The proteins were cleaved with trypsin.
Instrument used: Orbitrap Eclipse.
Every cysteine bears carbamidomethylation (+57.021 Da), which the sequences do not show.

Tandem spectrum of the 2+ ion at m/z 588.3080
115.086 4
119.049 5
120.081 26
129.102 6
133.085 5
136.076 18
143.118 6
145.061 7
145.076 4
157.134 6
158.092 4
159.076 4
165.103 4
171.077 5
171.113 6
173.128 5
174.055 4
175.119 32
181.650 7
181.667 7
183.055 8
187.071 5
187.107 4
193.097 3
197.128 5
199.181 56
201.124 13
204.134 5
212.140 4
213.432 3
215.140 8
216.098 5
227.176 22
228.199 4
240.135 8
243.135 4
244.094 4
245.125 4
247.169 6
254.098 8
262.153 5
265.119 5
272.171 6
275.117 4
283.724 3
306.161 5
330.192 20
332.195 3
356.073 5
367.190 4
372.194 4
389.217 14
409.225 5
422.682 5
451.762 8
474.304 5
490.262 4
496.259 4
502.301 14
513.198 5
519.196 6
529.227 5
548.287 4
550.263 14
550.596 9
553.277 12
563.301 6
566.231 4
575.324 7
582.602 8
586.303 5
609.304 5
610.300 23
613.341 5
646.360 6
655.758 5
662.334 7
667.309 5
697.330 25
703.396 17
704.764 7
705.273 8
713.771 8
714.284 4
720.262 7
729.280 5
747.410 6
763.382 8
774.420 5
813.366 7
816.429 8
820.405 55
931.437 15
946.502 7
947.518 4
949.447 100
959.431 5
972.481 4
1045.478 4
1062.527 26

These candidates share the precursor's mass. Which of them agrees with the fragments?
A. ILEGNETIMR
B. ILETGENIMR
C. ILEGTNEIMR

C.

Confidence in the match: firm
Fragment matches: 949.447 = y8, 199.181 = a2, 820.405 = y7, 175.119 = y1, 1062.527 = y9, 227.176 = b2, 931.437 = y8-H2O, 763.382 = y6, 662.334 = y5, 306.161 = y2, 548.287 = y4, 158.092 = y1-NH3